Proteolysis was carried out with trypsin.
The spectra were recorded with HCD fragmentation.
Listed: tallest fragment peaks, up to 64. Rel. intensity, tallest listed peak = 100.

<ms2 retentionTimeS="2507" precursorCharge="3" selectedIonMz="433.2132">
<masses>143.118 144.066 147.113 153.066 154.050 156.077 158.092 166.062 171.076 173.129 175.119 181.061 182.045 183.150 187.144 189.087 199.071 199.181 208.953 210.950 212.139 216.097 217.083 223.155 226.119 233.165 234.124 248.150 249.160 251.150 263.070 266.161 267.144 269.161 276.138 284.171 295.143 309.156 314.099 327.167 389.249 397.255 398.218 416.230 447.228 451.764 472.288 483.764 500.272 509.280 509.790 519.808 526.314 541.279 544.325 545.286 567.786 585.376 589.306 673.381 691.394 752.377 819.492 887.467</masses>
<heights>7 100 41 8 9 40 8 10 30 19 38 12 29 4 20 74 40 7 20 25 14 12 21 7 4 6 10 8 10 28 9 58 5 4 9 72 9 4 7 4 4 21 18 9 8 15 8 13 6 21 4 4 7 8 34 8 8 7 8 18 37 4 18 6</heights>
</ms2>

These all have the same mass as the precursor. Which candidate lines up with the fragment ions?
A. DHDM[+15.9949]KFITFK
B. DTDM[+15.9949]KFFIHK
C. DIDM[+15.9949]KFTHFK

Choose B, DTDM[+15.9949]KFFIHK.

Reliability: firm
Ions assigned: y1 at 147.113 | a2 at 189.087 | b2-H2O at 199.071 | b2 at 217.083 | y2-H2O at 266.161 | y2-NH3 at 267.144 | y2 at 284.171 | b3-H2O at 314.099 | y3 at 397.255 | internal FIH at 398.218 | y7-CH4SO(2+) at 451.764 | y7(2+) at 483.764 | y8-CH4SO(2+) at 509.280 | y4-H2O at 526.314 | y8(2+) at 541.279 | y4 at 544.325 | internal FFIH at 545.286 | y5 at 691.394 | y6 at 819.492